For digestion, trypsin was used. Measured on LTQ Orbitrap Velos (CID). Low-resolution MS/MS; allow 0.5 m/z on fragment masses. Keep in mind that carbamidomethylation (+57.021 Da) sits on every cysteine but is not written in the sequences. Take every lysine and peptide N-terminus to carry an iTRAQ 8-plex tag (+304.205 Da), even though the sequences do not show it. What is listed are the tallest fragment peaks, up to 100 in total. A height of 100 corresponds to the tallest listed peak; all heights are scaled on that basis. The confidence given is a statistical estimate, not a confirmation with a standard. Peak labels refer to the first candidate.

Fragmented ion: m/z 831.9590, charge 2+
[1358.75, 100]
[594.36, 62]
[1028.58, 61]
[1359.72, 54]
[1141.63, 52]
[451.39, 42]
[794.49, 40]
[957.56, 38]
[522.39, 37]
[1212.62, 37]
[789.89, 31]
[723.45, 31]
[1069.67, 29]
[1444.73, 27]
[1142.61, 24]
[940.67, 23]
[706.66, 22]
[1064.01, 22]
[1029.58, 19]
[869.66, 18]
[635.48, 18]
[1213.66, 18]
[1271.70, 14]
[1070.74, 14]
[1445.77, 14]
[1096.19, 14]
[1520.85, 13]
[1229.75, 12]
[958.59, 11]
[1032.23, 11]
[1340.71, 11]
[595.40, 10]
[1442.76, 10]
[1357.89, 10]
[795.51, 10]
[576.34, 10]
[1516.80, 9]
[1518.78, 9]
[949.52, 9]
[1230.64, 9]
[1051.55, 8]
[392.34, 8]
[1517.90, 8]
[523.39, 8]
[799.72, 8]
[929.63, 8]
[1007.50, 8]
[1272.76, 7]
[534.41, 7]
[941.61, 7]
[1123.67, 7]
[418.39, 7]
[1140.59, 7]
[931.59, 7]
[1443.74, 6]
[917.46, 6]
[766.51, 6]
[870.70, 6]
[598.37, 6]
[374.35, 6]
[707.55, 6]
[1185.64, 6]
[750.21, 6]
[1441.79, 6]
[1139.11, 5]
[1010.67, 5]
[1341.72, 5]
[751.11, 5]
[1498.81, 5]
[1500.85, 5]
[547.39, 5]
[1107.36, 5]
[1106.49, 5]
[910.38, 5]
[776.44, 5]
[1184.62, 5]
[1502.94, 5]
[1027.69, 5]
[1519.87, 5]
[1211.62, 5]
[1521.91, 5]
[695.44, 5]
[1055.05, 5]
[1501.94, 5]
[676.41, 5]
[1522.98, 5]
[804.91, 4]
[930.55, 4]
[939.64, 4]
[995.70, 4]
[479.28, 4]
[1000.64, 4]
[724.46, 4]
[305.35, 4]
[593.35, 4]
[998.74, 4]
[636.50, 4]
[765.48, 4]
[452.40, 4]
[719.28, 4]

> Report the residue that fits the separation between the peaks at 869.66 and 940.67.
Gap: 71.01 | Match: alanine (A) | Residue mass: 71.04

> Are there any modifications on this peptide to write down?
The answer is no.

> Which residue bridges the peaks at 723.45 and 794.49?
The residue matching the gap of 71.04 is alanine (A), residue mass 71.04.

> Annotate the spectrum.
522.39 y2 +AK
635.48 y3 +I
706.66 y4 +A
869.66 y5 +Y
940.67 y6 +A
1069.67 y7 +E
1271.70 y9 +SD
392.34 b1 +S
479.28 b2 +S
594.36 b3 +D
723.45 b4 +E
794.49 b5 +A
957.56 b6 +Y
1028.58 b7 +A
1141.63 b8 +I
1212.62 b9 +A
576.34 b3-18
776.44 b5-18
1123.67 b8-18
695.44 a4
451.39 y1 or a2
523.39 y2+i
595.40 b3+i
707.55 y4+i
724.46 b4+i
795.51 b5+i
870.70 y5+i
941.61 y6+i
958.59 b6+i
1029.58 b7+i
1070.74 y7+i
1142.61 b8+i
1213.66 b9+i
1272.76 y9+i

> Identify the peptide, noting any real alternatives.
SSDEAYAIAK
Confidence in the match: near certain

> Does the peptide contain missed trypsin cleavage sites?
No site was missed.